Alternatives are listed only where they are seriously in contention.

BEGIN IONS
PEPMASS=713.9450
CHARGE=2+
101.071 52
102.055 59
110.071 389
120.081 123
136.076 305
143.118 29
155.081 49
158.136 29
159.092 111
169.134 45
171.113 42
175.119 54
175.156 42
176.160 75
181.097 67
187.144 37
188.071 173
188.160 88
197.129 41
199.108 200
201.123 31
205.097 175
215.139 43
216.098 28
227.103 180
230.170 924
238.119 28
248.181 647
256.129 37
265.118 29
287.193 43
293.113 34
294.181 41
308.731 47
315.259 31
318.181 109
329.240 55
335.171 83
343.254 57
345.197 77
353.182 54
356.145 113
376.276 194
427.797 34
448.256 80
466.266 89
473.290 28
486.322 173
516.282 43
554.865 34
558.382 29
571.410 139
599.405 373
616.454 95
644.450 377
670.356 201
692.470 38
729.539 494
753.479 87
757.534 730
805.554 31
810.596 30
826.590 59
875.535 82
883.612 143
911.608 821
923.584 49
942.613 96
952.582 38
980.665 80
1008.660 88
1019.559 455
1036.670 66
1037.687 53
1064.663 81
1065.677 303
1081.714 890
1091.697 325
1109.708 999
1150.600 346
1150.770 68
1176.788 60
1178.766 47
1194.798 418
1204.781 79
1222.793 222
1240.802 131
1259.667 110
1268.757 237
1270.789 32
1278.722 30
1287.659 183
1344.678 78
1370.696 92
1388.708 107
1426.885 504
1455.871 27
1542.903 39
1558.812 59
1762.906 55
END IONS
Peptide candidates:
* [TMT6plex]-GK[TMT6plex]LPGPTLW, probability 0.99
Molecular formula: C63[13C]8H113N13[15N]2O15
Calculated mass: 1425.8750 Da
Precursor mass error: +0.3 ppm
Intensity explained: 52%
Cleavages seen: 8 of 8
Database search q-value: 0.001
Protein's organism: Homo sapiens
Neutral mass: 1425.875 Da
Termini: one end was not made by the enzyme
Fragment matches:
159.092	imm(W)
205.097	y1
230.170	cleaved tag
238.119	internal GPT-H2O
256.129	internal GPT
287.193	b1
318.181	y2
353.182	internal PGPT
427.797	b4(2+)
466.266	internal PGPTL
516.282	y4
616.454	a2
644.450	b2
670.356	y6
729.539	a3
757.534	b3
883.612	a5
911.608	b5
980.665	a6
1008.660	b6
1081.714	a7
1091.697	b7-H2O
1109.708	b7
1194.798	a8
1204.781	b8-H2O
1222.793	b8
1426.885	p

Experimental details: The sample derives from Homo sapiens. The sample: material: esophageal biopsy; multiplexed: Barrett's esophagus, paired adjacent normal and non-Barrett's control biopsies. Protein digestion was performed with trypsin. Source instrument: Q Exactive HF-X. The peak lists were processed by MaxQuant, which moves fragments of known charge to their 1+ m/z.